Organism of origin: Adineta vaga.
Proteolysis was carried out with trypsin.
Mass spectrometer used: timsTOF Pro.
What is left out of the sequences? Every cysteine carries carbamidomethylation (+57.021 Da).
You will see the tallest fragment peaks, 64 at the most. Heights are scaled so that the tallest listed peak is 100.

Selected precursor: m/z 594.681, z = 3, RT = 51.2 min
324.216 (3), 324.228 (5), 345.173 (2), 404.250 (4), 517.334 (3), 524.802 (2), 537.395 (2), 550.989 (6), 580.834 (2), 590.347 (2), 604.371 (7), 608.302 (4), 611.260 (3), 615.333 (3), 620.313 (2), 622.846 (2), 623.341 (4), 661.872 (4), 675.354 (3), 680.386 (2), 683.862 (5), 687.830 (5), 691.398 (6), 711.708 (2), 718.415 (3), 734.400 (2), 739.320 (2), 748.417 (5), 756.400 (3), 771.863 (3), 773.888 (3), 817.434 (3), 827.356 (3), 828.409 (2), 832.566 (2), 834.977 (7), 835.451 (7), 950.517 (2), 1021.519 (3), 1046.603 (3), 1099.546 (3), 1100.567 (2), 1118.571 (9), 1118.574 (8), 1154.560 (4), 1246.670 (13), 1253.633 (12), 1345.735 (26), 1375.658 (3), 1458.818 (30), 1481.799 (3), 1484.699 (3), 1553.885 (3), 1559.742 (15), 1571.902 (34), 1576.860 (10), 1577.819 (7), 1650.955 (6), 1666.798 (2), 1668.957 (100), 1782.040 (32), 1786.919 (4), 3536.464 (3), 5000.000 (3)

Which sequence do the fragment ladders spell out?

Taking the precursor at m/z 594.681 with its charge of 3+, we get a neutral mass of 1781.021 Da.

y series, read from the C-terminus, starting from water plus a proton (19.018):
y(n) 404.250: +385.232 = a gap, not read here
y(n) 517.334: +113.084 = L/I
y(n) 604.371: +87.037 = S
y(n) 691.398: +87.027 = S
y(n) 748.417: +57.019 = G
y(n) 835.451: +87.034 = S
y(n) 1021.519: +186.068 = maybe W, or A + D, or E + G; order not shown
y(n) 1118.571: +97.052 = P
y(n) 1246.670: +128.099 = K
y(n) 1345.735: +99.065 = V
y(n) 1458.818: +113.083 = L/I
y(n) 1571.902: +113.084 = L/I
y(n) 1668.957: +97.055 = P
From: last y ion; to: whole peptide (MH+); difference: 113.07 = L/I

b ladder from the N-terminus, baseline proton = 1.007:
b(n) 324.228: +323.221 = a gap, not read here
b(n) 832.566: +508.338 = a gap, not read here

b 832.566 plus y 1021.519 differs from the neutral mass plus two protons by 71.05 = A
b 832.566 plus y 835.451 differs from the neutral mass plus two protons by 115.02 = D

From these steps alone: LPLLVKPADSGSSL(385.232 Da). L stands for leucine or isoleucine, which have the same mass.

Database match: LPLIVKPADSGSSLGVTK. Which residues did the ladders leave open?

GVTK weighs 385.233, for the gap of 385.232.
The peptide's calculated mass is 1781.030 Da.

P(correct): 99%
Assignments: 324.23: b3 | 404.25: y4 | 517.33: y5 | 580.83: b12-H2O++ | 604.37: y6 | 691.40: y7 | 718.42: b15++ | 748.42: y8 | 817.43: y9-H2O | 832.57: b8 | 834.98: y17++ | 835.45: y9 | 1021.52: y11 | 1100.57: y12-H2O | 1118.57: y12 | 1246.67: y13 | 1345.74: y14 | 1458.82: y15 | 1553.89: y16-H2O | 1571.90: y16 | 1650.96: y17-H2O | 1668.96: y17 | 1782.04: precursor